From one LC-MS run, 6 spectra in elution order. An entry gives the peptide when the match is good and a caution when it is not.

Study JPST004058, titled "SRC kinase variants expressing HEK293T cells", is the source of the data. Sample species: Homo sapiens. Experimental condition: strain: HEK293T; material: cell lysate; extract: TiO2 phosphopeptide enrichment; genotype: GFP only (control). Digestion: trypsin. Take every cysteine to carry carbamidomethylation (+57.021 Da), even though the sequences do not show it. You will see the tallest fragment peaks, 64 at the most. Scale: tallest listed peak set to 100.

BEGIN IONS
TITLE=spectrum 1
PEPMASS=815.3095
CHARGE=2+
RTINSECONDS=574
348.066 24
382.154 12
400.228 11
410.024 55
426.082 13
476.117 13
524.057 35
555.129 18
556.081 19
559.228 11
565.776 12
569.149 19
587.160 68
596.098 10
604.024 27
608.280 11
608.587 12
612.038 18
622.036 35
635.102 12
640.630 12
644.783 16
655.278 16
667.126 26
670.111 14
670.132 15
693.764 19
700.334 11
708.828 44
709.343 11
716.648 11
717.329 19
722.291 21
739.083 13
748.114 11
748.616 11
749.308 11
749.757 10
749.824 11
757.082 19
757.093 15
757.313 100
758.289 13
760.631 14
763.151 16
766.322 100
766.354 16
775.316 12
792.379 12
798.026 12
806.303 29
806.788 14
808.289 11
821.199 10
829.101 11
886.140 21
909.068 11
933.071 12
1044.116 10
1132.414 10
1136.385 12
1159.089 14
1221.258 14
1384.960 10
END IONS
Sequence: DQHLNNS(ph)SSS(ph)PQR
Probability correct: 25%
Competing matches: DQHLNNSS(ph)SS(ph)PQR - 20%; DQHLNNSSS(ph)S(ph)PQR - 20%; DQHLNNS(ph)SS(ph)SPQR - 10%
The site of the modification is ambiguous.
Marked peaks for the leading candidate:
* 400.228 = y3
* 1136.385 = y9
* 693.764 = y11^2
* 608.280 = b5
* 644.783 = y11-H3PO4^2
* 1132.414 = b10-H3PO4
* 766.322 = parent-H3PO4^2
* 806.303 = parent-H2O^2
* 806.788 = parent-NH3^2

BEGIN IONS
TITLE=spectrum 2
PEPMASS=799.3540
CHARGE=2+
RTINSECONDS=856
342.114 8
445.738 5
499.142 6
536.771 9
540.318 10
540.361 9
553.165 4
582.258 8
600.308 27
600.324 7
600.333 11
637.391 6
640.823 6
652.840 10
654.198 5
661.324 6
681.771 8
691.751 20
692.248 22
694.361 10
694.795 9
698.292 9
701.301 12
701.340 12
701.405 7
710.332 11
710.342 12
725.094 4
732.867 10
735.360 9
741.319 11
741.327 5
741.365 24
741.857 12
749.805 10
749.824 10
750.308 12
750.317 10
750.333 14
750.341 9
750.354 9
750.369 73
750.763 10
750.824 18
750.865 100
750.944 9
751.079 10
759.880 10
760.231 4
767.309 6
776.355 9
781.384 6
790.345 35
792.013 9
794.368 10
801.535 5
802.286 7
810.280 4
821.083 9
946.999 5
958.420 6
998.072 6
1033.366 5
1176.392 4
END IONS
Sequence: SGSS(ph)PGLRDGSGTPSR
Probability correct: 35%
Competing matches: S(ph)GSSPGLRDGSGTPSR - 30%; SGS(ph)SPGLRDGSGTPSR - 25%
The site of the modification is ambiguous.
Marked peaks for the leading candidate:
* 661.324 = y7
* 776.355 = y8
* 600.308 = y12^2
* 553.165 = b6
* 750.369 = parent-H3PO4^2
* 790.345 = parent-H2O^2
* 750.865 = parent-H3PO4^2 isotope

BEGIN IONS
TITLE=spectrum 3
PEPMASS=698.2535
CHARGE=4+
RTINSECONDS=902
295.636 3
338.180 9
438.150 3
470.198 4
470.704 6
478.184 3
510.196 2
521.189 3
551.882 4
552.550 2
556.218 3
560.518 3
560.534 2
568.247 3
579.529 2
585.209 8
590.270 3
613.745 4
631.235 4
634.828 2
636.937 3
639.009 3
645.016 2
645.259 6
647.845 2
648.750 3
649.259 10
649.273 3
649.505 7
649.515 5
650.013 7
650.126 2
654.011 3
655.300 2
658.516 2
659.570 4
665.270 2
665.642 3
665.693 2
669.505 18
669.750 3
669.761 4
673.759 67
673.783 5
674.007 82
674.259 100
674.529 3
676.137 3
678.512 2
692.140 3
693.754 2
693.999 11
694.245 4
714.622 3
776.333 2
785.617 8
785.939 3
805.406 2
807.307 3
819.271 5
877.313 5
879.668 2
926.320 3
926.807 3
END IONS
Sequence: RNS(ph)DRSEDGYHS(ph)DGDYGEHDYR
Probability correct: 30%
Competing matches: RNS(ph)DRS(ph)EDGYHSDGDYGEHDYR - 15%; RNSDRS(ph)EDGYHS(ph)DGDYGEHDYR - 15%; RNSDRSEDGY(ph)HS(ph)DGDYGEHDYR - 15%
The site of the modification is ambiguous.
Marked peaks for the leading candidate:
* 338.180 = y2
* 590.270 = y4
* 295.636 = y4^2
* 776.333 = y6
* 470.198 = y7^2
* 556.218 = y9^2
* 613.745 = y10^2
* 438.150 = b3
* 560.518 = b13^3
* 579.529 = b14^3
* 926.320 = b15^2
* 877.313 = b15-H3PO4^2
* 673.759 = parent-H3PO4^4
* 693.754 = parent-H2O^4
* 693.999 = parent-NH3^4
* 674.007 = parent-H3PO4^4 isotope
* 674.259 = parent-H3PO4^4 2nd isotope
* 694.245 = parent-NH3^4 isotope

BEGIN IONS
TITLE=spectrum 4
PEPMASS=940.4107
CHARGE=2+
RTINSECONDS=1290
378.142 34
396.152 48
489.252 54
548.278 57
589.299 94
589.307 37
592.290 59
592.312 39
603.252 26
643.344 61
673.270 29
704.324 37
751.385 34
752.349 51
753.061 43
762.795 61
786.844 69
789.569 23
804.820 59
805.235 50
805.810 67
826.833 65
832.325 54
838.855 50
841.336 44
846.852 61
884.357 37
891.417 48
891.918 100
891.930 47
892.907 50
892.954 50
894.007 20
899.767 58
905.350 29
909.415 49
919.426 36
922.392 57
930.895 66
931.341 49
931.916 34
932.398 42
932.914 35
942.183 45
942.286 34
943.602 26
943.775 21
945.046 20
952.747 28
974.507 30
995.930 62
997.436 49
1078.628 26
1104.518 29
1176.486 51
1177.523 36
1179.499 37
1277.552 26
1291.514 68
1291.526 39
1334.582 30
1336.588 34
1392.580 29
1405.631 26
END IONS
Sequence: EEHSRLS(ph)GSLDEEVGR
Probability correct: 20%
Competing matches: EEHSRLSGS(ph)LDEEVGR - 20%; PLS(ph)PAGSSQEAADTPDTR - 20%; EEHS(ph)RLSGSLDEEVGR - 20%
Marked peaks for the leading candidate:
* 589.299 = y5
* 704.324 = y6
* 396.152 = b3
* 1176.486 = b10
* 1291.526 = b11
* 378.142 = b3-H2O
* 891.417 = parent-H3PO4^2
* 931.916 = parent-NH3^2
* 891.918 = parent-H3PO4^2 isotope

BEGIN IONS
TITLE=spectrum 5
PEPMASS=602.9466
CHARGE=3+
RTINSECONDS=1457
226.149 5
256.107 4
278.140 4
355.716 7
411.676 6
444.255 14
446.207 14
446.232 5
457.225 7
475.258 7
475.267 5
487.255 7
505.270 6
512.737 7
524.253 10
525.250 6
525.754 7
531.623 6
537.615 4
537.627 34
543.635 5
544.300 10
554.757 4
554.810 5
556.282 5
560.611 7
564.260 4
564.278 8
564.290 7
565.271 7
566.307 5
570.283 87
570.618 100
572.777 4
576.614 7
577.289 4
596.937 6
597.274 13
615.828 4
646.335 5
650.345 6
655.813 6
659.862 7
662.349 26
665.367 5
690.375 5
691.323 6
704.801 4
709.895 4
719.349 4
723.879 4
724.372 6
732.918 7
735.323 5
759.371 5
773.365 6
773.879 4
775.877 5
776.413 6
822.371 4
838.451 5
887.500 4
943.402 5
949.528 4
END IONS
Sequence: RGSVSS(ph)VS(ph)PKPPSSFK
Probability correct: 50%
Competing matches: RGSVS(ph)SVS(ph)PKPPSSFK - 20%; RGS(ph)VSSVS(ph)PKPPSSFK - 15%
The site of the modification is ambiguous.
Marked peaks for the leading candidate:
* 662.349 = y6
* 887.500 = y8
* 444.255 = y8^2
* 577.289 = y10^2
* 487.255 = b5
* 556.282 = b6-H3PO4
* 735.323 = b7-H2O
* 411.676 = b8-H3PO4^2
* 524.253 = b10-H3PO4^2
* 572.777 = b11-H3PO4^2
* 704.801 = b13-H2O^2
* 570.283 = parent-H3PO4^3
* 596.937 = parent-H2O^3
* 597.274 = parent-NH3^3
* 570.618 = parent-H3PO4^3 isotope

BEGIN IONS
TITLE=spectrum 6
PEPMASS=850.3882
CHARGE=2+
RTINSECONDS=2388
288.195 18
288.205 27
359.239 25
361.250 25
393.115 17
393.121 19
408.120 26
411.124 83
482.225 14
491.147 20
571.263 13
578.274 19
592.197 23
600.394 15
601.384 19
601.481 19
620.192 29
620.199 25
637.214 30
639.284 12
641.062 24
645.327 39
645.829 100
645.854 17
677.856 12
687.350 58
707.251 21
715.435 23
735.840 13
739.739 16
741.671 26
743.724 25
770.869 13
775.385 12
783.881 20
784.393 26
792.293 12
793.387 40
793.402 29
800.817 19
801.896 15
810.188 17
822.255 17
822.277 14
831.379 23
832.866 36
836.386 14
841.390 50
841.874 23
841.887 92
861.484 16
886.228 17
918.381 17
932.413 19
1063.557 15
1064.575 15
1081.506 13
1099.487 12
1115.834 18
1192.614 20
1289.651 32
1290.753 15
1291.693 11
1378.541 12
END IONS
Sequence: QTT(ph)PESDFNLQALR
Probability correct: 85%
Competing matches: QT(ph)TPESDFNLQALR - 10%
The site of the modification is ambiguous.
Marked peaks for the leading candidate:
* 288.205 = y2
* 359.239 = y3
* 600.394 = y5
* 861.484 = y7
* 1063.557 = y9
* 1192.614 = y10
* 1289.651 = y11
* 645.327 = y11^2
* 735.840 = y12^2
* 411.124 = b3
* 637.214 = b5
* 393.115 = b3-H2O
* 491.147 = b4-NH3
* 620.199 = b5-NH3
* 822.255 = b7-NH3
* 841.390 = parent-H2O^2
* 841.874 = parent-NH3^2
* 408.120 = internal T(ph)PE
* 841.887 = parent-H2O^2 isotope